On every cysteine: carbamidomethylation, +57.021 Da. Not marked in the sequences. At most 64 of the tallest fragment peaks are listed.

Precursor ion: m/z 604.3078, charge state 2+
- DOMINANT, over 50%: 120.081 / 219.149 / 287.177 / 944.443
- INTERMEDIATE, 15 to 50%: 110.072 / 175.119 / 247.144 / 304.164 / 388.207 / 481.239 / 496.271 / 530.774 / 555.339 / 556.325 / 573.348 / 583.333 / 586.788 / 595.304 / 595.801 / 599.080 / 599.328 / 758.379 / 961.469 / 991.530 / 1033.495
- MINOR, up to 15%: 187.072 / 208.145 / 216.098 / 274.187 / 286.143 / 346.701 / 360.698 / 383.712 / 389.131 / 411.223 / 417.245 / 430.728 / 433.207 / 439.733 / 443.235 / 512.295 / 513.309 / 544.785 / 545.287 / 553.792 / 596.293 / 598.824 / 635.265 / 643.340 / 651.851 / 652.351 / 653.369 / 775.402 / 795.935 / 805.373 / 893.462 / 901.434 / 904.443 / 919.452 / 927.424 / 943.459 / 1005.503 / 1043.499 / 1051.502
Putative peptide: FVGESDIRER (confidence 99%)
Mods: none | Molecular formula: C51H82N16O18 | Calculated mass: 1206.5993 Da | Precursor error: +1.4 ppm | Share of listed intensity explained: 63% | Backbone bonds with an ion: 7 of 9 | Taxon: Homo sapiens | Order not shown by the fragments: S5-D6, I7-R8
Fragment ions: 120.081: imm(F), 175.119: y1, 187.072: int. GE, 219.149: a2, 247.144: b2, 304.164: b3, 388.207: y6 2+, 389.131: int. GESD, 433.207: b4, 443.235: y3-NH3, 481.239: y8 2+, 530.774: y9 2+, 555.339: y4-H2O, 556.325: y4-NH3, 573.348: y4, 595.304: p-H2O 2+, 595.801: p-NH3 2+, 635.265: b6, 758.379: y6-NH3, 775.402: y6, 904.443: b8, 943.459: y8-H2O, 944.443: y8-NH3, 961.469: y8, 1005.503: a9, 1033.495: b9, 1043.499: y9-NH3

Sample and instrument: Organism(s): Homo sapiens. MS2 fragmentation method: HCD.